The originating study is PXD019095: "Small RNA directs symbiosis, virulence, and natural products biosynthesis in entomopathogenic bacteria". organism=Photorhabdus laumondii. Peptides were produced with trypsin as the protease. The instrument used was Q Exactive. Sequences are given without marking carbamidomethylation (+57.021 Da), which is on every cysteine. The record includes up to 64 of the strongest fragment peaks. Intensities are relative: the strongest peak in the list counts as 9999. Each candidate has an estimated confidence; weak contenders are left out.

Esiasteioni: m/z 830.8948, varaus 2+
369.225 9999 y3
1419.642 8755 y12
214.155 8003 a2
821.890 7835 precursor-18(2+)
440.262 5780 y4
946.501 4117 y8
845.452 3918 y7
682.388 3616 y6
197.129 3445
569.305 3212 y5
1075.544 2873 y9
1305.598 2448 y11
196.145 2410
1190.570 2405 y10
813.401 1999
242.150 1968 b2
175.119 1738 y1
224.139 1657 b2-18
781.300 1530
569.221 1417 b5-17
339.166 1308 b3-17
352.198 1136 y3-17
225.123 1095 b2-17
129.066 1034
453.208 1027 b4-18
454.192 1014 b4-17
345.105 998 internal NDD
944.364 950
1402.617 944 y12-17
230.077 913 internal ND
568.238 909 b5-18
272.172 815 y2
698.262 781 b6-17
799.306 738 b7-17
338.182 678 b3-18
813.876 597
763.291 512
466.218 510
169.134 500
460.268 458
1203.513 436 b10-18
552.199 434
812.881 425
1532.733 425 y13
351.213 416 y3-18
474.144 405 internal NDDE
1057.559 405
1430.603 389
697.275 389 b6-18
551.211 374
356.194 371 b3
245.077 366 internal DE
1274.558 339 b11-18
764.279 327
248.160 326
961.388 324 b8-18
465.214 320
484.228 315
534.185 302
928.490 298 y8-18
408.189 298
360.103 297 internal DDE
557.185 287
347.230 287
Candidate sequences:
* QINDDETYLEAPPR, 0.99
Modified residues: none
Calculated monoisotopic mass: 1659.7740 Da
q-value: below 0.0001
Protein match: Outer membrane protein assembly factor BamC (bamC, A0A6L9JHH5)
Protein positions: 34-47
Precursor neutral mass: 1659.775 Da
Residues the ladder does not order: none